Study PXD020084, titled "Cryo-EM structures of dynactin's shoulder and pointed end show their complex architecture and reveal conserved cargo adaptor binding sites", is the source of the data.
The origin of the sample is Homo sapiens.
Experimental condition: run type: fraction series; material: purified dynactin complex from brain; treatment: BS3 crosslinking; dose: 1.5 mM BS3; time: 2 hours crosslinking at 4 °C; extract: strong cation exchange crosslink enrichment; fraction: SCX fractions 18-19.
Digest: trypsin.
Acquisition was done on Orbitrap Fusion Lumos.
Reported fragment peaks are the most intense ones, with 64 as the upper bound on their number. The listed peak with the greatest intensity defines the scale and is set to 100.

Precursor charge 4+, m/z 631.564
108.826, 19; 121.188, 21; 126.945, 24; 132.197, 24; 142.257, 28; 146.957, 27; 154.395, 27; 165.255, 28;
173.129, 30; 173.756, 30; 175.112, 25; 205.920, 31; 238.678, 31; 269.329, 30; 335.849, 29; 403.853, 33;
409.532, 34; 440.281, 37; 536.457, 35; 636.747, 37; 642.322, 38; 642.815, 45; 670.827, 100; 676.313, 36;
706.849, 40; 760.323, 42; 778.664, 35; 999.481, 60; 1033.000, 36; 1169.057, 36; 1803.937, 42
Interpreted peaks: y11 2+ 642.322, y12 2+ 670.827, y6 760.323, b9 999.481
Suggested sequence: GTSYKYEVALAGPALELHNC[+57.0215]MAK
Certainty: 60%
Alternatives: other, probability 40%